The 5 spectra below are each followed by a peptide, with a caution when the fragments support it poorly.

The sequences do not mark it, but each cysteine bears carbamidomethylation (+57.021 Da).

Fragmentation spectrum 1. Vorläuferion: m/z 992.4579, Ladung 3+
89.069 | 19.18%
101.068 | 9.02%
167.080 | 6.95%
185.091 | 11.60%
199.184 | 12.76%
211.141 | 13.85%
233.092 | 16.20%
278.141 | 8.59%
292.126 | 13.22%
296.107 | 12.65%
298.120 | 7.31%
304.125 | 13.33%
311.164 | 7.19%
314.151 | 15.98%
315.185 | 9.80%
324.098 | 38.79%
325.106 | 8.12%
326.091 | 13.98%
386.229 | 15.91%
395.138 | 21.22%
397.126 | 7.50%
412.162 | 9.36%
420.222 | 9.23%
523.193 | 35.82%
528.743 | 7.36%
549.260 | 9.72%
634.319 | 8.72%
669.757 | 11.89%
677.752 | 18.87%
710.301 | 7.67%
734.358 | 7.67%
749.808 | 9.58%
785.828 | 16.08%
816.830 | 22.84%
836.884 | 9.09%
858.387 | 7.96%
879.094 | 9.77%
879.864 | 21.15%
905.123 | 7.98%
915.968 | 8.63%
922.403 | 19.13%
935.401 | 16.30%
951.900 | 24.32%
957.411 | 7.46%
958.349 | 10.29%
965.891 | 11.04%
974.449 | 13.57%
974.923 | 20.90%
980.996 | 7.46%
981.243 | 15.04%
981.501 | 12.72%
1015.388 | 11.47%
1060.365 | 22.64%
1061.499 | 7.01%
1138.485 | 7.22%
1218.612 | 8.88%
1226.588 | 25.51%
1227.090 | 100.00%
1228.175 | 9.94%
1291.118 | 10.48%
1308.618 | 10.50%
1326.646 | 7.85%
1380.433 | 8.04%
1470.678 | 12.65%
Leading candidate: YCAQPSFCPN(+0.98)ELLQPLHDLAAEASSR (30%); YCAQPSFCPNELLQ(+0.98)PLHDLAAEASSR (20%)
The peaks do not settle the modification site.
Measured neutral mass: 2974.352 Da
Fragment assignments (best match):
89.069 | 19.18% ?
101.068 | 9.02% ?
167.080 | 6.95% ?
185.091 | 11.60% ?
199.184 | 12.76% ?
211.141 | 13.85% ?
233.092 | 16.20% ?
278.141 | 8.59% ?
292.126 | 13.22% ?
296.107 | 12.65% a2
298.120 | 7.31% ?
304.125 | 13.33% ?
311.164 | 7.19% ?
314.151 | 15.98% ?
315.185 | 9.80% ?
324.098 | 38.79% b2
325.106 | 8.12% ?
326.091 | 13.98% ?
386.229 | 15.91% ?
395.138 | 21.22% b3
397.126 | 7.50% ?
412.162 | 9.36% ?
420.222 | 9.23% y4
523.193 | 35.82% b4
528.743 | 7.36% ?
549.260 | 9.72% y5
634.319 | 8.72% ?
669.757 | 11.89% ?
677.752 | 18.87% ?
710.301 | 7.67% ?
734.358 | 7.67% ?
749.808 | 9.58% ?
785.828 | 16.08% ?
816.830 | 22.84% ?
836.884 | 9.09% ?
858.387 | 7.96% ?
879.094 | 9.77% ?
879.864 | 21.15% ?
905.123 | 7.98% ?
915.968 | 8.63% ?
922.403 | 19.13% ?
935.401 | 16.30% ?
951.900 | 24.32% ?
957.411 | 7.46% ?
958.349 | 10.29% ?
965.891 | 11.04% ?
974.449 | 13.57% ?
974.923 | 20.90% ?
980.996 | 7.46% ?
981.243 | 15.04% ?
981.501 | 12.72% y18^2
1015.388 | 11.47% ?
1060.365 | 22.64% ?
1061.499 | 7.01% y19^2
1138.485 | 7.22% ?
1218.612 | 8.88% ?
1226.588 | 25.51% ?
1227.090 | 100.00% y22^2
1228.175 | 9.94% ?
1291.118 | 10.48% y23^2
1308.618 | 10.50% ?
1326.646 | 7.85% y24^2
1380.433 | 8.04% ?
1470.678 | 12.65% ?

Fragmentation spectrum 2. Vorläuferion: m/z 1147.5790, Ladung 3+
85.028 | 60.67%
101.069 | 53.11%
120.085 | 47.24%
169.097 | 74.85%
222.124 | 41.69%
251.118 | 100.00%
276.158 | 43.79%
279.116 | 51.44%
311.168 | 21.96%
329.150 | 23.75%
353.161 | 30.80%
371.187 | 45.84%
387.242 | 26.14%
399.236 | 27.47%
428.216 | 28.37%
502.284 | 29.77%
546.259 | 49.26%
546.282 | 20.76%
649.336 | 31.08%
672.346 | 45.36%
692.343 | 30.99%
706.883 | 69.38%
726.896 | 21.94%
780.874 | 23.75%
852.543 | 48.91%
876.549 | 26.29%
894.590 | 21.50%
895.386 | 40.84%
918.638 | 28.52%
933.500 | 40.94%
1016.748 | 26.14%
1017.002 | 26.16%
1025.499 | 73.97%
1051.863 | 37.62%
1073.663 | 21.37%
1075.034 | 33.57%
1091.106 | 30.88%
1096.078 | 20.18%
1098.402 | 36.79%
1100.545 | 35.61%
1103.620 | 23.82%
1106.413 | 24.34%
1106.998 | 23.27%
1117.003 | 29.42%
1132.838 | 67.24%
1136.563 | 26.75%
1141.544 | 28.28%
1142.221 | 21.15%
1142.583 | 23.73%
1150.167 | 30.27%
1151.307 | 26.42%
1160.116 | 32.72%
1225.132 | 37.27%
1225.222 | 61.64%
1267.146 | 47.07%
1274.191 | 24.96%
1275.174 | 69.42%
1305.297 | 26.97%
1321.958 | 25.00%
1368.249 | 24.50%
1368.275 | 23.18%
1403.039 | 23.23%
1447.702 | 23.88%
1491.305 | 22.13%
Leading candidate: no confident match
Measured neutral mass: 3439.715 Da

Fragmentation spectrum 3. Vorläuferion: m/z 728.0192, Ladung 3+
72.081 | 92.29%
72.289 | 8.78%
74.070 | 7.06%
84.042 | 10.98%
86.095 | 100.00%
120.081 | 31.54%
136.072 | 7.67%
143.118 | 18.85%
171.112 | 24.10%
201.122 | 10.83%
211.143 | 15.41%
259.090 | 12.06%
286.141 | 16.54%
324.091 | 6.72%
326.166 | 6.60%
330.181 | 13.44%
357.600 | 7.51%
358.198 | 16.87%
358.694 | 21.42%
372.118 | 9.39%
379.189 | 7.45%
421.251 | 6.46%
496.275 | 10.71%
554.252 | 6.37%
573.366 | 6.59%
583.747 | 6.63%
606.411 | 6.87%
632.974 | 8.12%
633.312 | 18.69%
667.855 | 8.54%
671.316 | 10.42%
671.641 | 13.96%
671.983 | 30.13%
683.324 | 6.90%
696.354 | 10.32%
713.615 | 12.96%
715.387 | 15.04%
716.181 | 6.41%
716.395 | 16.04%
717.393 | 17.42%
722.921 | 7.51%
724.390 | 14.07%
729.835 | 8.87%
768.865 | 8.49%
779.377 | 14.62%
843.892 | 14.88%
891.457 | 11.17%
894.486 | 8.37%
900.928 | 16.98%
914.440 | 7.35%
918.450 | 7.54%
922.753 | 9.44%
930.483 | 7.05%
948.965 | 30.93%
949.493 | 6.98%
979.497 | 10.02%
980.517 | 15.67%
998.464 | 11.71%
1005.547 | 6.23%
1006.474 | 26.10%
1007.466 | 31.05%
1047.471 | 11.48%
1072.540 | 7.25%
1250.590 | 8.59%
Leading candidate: VADPIEVGIAAEGLQEMFVR plus a calcium ion in place of two protons (+37.947 Da), site not determined (40%)
Measured neutral mass: 2181.036 Da
Fragment assignments:
72.081 | 92.29% imm. V
72.289 | 8.78% ?
74.070 | 7.06% ?
84.042 | 10.98% ?
86.095 | 100.00% imm. L/I
120.081 | 31.54% imm. F
136.072 | 7.67% ?
143.118 | 18.85% a2
171.112 | 24.10% b2
201.122 | 10.83% ?
211.143 | 15.41% internal-PI
259.090 | 12.06% ?
286.141 | 16.54% b3
324.091 | 6.72% ?
326.166 | 6.60% ?
330.181 | 13.44% ?
357.600 | 7.51% ?
358.198 | 16.87% ?
358.694 | 21.42% ?
372.118 | 9.39% ?
379.189 | 7.45% ?
421.251 | 6.46% y3
496.275 | 10.71% b5
554.252 | 6.37% ?
573.366 | 6.59% ?
583.747 | 6.63% ?
606.411 | 6.87% ?
632.974 | 8.12% y17^3
633.312 | 18.69% ?
667.855 | 8.54% ?
671.316 | 10.42% y18^3
671.641 | 13.96% ?
671.983 | 30.13% ?
683.324 | 6.90% ?
696.354 | 10.32% ?
713.615 | 12.96% ?
715.387 | 15.04% ?
716.181 | 6.41% ?
716.395 | 16.04% ?
717.393 | 17.42% ?
722.921 | 7.51% ?
724.390 | 14.07% b7
729.835 | 8.87% y13^2
768.865 | 8.49% ?
779.377 | 14.62% y14^2
843.892 | 14.88% y15^2
891.457 | 11.17% ?
894.486 | 8.37% b9
900.928 | 16.98% ?
914.440 | 7.35% ?
918.450 | 7.54% ?
922.753 | 9.44% ?
930.483 | 7.05% ?
948.965 | 30.93% y17^2
949.493 | 6.98% ?
979.497 | 10.02% y8
980.517 | 15.67% ?
998.464 | 11.71% ?
1005.547 | 6.23% ?
1006.474 | 26.10% y18^2
1007.466 | 31.05% ?
1047.471 | 11.48% ?
1072.540 | 7.25% ?
1250.590 | 8.59% ?

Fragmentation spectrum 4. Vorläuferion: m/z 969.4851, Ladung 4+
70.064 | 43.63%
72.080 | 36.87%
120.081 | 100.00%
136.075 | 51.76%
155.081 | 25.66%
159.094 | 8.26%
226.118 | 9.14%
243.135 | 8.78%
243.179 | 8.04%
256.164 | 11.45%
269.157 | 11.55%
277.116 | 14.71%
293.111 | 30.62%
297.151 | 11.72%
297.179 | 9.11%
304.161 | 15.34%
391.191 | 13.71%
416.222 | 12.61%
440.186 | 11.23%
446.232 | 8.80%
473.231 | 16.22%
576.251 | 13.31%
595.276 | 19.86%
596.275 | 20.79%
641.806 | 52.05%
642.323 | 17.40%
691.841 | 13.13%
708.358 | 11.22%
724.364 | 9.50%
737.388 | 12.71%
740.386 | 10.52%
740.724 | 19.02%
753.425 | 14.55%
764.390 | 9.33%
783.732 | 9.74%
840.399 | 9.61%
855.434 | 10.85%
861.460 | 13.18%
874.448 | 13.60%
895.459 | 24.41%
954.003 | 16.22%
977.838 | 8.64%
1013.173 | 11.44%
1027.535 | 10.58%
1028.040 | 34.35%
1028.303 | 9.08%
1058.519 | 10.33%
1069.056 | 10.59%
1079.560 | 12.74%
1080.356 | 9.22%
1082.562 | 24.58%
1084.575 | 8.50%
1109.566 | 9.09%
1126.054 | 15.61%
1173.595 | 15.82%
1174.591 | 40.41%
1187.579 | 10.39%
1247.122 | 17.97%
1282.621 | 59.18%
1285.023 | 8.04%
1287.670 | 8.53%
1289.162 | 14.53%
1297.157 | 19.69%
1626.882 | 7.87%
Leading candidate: LEWPKVPSN(+0.98)VRSVVEWFYEFVPGAAFMLGFSER (45%); LEWPKVPSNVRSVVEWFYEFVPGAAFMLGFSER isolated at M+1 (10%)
Deamidation and a 13C precursor both add about 1 Da.
Measured neutral mass: 3873.911 Da
Fragment assignments (best match):
70.064 | 43.63% imm. P
72.080 | 36.87% imm. V
120.081 | 100.00% imm. F
136.075 | 51.76% imm. Y
155.081 | 25.66% internal-PG
159.094 | 8.26% imm. W
226.118 | 9.14% internal-PGA
243.135 | 8.78% b2
243.179 | 8.04% ?
256.164 | 11.45% ?
269.157 | 11.55% ?
277.116 | 14.71% internal-EF
293.111 | 30.62% internal-YE
297.151 | 11.72% ?
297.179 | 9.11% ?
304.161 | 15.34% y2
391.191 | 13.71% y3
416.222 | 12.61% ?
440.186 | 11.23% ?
446.232 | 8.80% ?
473.231 | 16.22% ?
576.251 | 13.31% ?
595.276 | 19.86% y5
596.275 | 20.79% ?
641.806 | 52.05% y12^2
642.323 | 17.40% internal-PSN(+0.98)VRS
691.841 | 13.13% ?
708.358 | 11.22% y6
724.364 | 9.50% ?
737.388 | 12.71% ?
740.386 | 10.52% ?
740.724 | 19.02% ?
753.425 | 14.55% b6
764.390 | 9.33% ?
783.732 | 9.74% ?
840.399 | 9.61% ?
855.434 | 10.85% ?
861.460 | 13.18% b15^2
874.448 | 13.60% ?
895.459 | 24.41% ?
954.003 | 16.22% ?
977.838 | 8.64% ?
1013.173 | 11.44% ?
1027.535 | 10.58% ?
1028.040 | 34.35% b17^2
1028.303 | 9.08% ?
1058.519 | 10.33% ?
1069.056 | 10.59% ?
1079.560 | 12.74% ?
1080.356 | 9.22% ?
1082.562 | 24.58% ?
1084.575 | 8.50% ?
1109.566 | 9.09% b18^2
1126.054 | 15.61% ?
1173.595 | 15.82% ?
1174.591 | 40.41% ?
1187.579 | 10.39% ?
1247.122 | 17.97% ?
1282.621 | 59.18% y12
1285.023 | 8.04% ?
1287.670 | 8.53% ?
1289.162 | 14.53% ?
1297.157 | 19.69% b21^2
1626.882 | 7.87% ?

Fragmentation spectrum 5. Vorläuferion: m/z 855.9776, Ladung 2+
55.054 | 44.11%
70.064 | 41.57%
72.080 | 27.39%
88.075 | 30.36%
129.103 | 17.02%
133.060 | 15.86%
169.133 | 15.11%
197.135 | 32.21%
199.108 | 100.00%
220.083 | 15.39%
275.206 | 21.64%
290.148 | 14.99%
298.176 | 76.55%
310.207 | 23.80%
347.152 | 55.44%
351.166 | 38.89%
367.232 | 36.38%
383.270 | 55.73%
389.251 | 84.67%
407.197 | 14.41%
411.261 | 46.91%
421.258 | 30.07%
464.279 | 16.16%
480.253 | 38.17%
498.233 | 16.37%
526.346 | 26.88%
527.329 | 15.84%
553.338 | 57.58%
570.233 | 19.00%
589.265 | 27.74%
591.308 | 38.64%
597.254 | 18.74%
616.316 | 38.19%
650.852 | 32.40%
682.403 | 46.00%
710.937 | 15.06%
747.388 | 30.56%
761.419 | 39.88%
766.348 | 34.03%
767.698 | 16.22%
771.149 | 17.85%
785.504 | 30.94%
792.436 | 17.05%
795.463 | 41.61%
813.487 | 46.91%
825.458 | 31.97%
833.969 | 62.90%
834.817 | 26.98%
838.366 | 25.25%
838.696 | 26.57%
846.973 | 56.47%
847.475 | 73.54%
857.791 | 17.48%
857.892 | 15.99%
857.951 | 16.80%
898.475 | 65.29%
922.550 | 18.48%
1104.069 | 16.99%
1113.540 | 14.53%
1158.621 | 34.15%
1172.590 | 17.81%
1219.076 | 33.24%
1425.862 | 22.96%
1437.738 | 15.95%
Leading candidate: TPVLAAFLHGISN(+0.98)NKK (95%)
Mass error: -3.4 ppm | Measured neutral mass: 1709.941 Da
Fragment assignments:
55.054 | 44.11% ?
70.064 | 41.57% imm. P
72.080 | 27.39% imm. V
88.075 | 30.36% ?
129.103 | 17.02% y1-H2O
133.060 | 15.86% ?
169.133 | 15.11% ?
197.135 | 32.21% ?
199.108 | 100.00% b2
220.083 | 15.39% ?
275.206 | 21.64% y2
290.148 | 14.99% internal-AAF
298.176 | 76.55% b3
310.207 | 23.80% ?
347.152 | 55.44% ?
351.166 | 38.89% ?
367.232 | 36.38% ?
383.270 | 55.73% ?
389.251 | 84.67% y3
407.197 | 14.41% ?
411.261 | 46.91% b4
421.258 | 30.07% internal-LHGI
464.279 | 16.16% b5-H2O
480.253 | 38.17% ?
498.233 | 16.37% ?
526.346 | 26.88% ?
527.329 | 15.84% ?
553.338 | 57.58% b6
570.233 | 19.00% ?
589.265 | 27.74% ?
591.308 | 38.64% y5
597.254 | 18.74% ?
616.316 | 38.19% ?
650.852 | 32.40% y12^2
682.403 | 46.00% b7-H2O
710.937 | 15.06% ?
747.388 | 30.56% ?
761.419 | 39.88% y7
766.348 | 34.03% ?
767.698 | 16.22% ?
771.149 | 17.85% ?
785.504 | 30.94% ?
792.436 | 17.05% ?
795.463 | 41.61% ?
813.487 | 46.91% b8
825.458 | 31.97% ?
833.969 | 62.90% ?
834.817 | 26.98% ?
838.366 | 25.25% ?
838.696 | 26.57% ?
846.973 | 56.47% prec-H2O^2
847.475 | 73.54% prec-NH3^2
857.791 | 17.48% ?
857.892 | 15.99% ?
857.951 | 16.80% ?
898.475 | 65.29% y8
922.550 | 18.48% ?
1104.069 | 16.99% ?
1113.540 | 14.53% ?
1158.621 | 34.15% y10
1172.590 | 17.81% ?
1219.076 | 33.24% ?
1425.862 | 22.96% ?
1437.738 | 15.95% ?

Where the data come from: Digest: trypsin. Ion dissociation was performed by CID.